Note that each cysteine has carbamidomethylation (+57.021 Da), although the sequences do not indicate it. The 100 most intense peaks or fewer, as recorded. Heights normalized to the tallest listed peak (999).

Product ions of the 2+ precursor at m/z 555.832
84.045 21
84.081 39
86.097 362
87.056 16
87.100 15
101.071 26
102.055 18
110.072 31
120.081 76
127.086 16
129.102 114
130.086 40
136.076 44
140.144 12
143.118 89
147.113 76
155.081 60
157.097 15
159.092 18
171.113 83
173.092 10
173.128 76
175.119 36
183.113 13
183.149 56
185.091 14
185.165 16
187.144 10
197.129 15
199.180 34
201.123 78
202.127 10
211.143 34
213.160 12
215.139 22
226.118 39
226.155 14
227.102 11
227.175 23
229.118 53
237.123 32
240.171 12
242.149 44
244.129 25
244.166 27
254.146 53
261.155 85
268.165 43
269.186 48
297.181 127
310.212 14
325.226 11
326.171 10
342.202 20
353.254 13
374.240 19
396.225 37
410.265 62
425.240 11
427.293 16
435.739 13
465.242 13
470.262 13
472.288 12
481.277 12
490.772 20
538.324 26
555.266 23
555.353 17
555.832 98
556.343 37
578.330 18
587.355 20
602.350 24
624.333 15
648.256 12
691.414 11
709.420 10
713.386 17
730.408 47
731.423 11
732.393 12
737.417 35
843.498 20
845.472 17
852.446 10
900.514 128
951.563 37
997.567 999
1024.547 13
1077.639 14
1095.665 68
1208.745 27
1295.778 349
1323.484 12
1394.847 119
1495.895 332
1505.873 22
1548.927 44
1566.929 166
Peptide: IPGIQS[+27.9949]LINK
Confidence: 90%
Other candidates: -
Modifications: formylation on S6
Calculated monoisotopic mass: 1109.6445 Da
Backbone bonds with an ion: 9 of 9
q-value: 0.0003
Stretches of unproven order: none
Annotated peaks:
84.045 → immonium Q-17
84.081 → immonium K-17
86.097 → immonium L/I
87.056 → immonium N
87.100 → immonium L/I isotope
101.071 → immonium Q
127.086 → internal PG-28
129.102 → y1-18
130.086 → y1-17
143.118 → internal GI-28
147.113 → y1
155.081 → internal PG
171.113 → internal GI
183.149 → a2
199.180 → internal LI-28
201.123 → internal S[+27.9949]L-28
202.127 → internal S[+27.9949]L-28 isotope
211.143 → b2
227.175 → internal LI
229.118 → internal S[+27.9949]L
240.171 → a3
242.149 → internal IQ
244.129 → y2-17
261.155 → y2
268.165 → b3
342.202 → internal S[+27.9949]LI
374.240 → y3
396.225 → internal PGIQ
470.262 → internal IQS[+27.9949]L
490.772 → y9-17(2+)
555.832 → precursor(2+)
602.350 → y5
624.333 → b6
709.420 → a7
713.386 → y6-17
730.408 → y6
737.417 → b7
843.498 → y7
900.514 → y8
997.567 → y9

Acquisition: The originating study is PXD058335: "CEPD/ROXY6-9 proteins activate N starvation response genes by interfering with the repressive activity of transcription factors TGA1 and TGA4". Sample species: Arabidopsis thaliana. The sample: strain: Col-0; material: root; treatment: biotin 150 µM, 1 h; extract: streptavidin pull-down of biotinylated proteins. Protease for the digest: trypsin. Spectra from Q Exactive HF. Fragment peaks have been charge-reduced to 1+ wherever their charge could be determined.